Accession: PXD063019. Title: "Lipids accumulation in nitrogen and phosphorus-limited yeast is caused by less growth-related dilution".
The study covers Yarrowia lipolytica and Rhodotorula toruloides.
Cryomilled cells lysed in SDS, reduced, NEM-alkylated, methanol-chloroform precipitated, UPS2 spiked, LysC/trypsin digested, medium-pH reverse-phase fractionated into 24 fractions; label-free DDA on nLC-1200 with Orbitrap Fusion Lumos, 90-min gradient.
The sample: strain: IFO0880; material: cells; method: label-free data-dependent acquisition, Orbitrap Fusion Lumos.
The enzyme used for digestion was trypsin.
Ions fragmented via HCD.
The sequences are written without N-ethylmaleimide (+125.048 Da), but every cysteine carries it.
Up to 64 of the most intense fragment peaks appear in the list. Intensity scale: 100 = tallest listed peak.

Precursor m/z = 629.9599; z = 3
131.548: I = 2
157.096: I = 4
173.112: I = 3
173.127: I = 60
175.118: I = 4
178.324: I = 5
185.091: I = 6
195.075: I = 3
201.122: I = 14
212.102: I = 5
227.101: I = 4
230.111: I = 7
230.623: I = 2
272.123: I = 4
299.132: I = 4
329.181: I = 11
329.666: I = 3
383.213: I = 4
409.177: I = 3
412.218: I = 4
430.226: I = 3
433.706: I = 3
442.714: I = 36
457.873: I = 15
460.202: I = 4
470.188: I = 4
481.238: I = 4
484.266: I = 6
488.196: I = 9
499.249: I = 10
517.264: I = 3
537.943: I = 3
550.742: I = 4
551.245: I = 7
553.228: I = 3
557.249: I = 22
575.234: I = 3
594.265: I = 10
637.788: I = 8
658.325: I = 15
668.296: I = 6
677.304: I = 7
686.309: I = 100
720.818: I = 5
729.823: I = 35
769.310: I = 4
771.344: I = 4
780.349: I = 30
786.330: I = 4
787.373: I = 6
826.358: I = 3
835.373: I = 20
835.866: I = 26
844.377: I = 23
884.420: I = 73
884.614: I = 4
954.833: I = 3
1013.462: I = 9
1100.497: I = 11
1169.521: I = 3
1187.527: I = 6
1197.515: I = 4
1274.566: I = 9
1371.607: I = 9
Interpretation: SIQTSPSSSEPESSTAHR
Certainty: 0.99
Formula: C75H122N24O33 | Monoisotopic mass: 1886.8606 Da | Precursor error: -1.5 ppm | Precursor neutral mass: 1886.858 Da
Explained peaks: 175.118 is y1, 383.213 is y3, 484.266 is y4, 658.325 is y6, 329.666 is y6(2+), 787.373 is y7, 884.420 is y8, 442.714 is y8(2+), 1013.462 is y9, 1100.497 is y10, 1187.527 is y11, 594.265 is y11(2+), 1274.566 is y12, 637.788 is y12(2+), 1371.607 is y13, 686.309 is y13(2+), 729.823 is y14(2+), 780.349 is y15(2+), 844.377 is y16(2+), 201.122 is b2, 329.181 is b3, 430.226 is b4, 517.264 is b5, 433.706 is y8-H2O(2+), 1169.521 is y11-H2O, 677.304 is y13-H2O(2+), 720.818 is y14-H2O(2+), 835.373 is y16-H2O(2+), 835.866 is y16-NH3(2+), 412.218 is b4-H2O, 499.249 is b5-H2O, 771.344 is b8-NH3, 173.127 is a2, 157.096 is int. SP-CO, 185.091 is int. SP, 212.102 is int. QT-H2O, 227.101 is int. EP, 230.111 is int. QT, 272.123 is int. SPS, 488.196 is int. PSSSE